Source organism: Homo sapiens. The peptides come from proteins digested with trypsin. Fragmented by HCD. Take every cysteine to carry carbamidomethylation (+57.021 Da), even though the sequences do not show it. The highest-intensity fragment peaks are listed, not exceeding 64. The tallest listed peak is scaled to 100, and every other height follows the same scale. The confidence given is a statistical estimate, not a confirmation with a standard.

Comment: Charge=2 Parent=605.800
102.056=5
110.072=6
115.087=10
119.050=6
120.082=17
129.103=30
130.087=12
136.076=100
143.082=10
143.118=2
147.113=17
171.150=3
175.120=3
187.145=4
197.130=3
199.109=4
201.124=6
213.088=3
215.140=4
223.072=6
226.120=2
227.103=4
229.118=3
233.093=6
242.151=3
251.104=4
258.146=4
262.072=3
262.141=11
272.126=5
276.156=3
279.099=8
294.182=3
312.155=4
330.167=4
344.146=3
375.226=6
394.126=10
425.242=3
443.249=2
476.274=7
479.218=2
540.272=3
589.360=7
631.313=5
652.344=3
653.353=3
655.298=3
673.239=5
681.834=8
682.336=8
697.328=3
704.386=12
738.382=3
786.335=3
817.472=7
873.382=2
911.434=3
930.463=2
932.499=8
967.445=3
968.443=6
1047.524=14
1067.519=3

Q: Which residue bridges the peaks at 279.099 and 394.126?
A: Here the gap is 115.027, a match for aspartate (D) with its residue mass of 115.027.

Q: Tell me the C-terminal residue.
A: Lysine, i.e. K.

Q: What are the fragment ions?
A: y1 147.113; y2 262.141; y3 375.226; y4 476.274; y5 589.360; y6 704.386; y7 817.472; y8 932.499; y9 1047.524; b2 279.099; b3 394.126; y1-H2O 129.103; y1-NH3 130.087; b2-NH3 262.072; a2 251.104; LT-CO internal 187.145; LT-H2O internal 197.130; DI-CO internal 201.124; LT internal 215.140; DI internal 229.118; DLT-H2O internal 312.155; DLT internal 330.167; N(deam)DI internal 344.146; IDLT internal 443.249; imm Y 136.076

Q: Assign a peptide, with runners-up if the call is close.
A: YN(deam)DIDLTIDK, near certain

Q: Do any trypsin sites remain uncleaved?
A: Zero.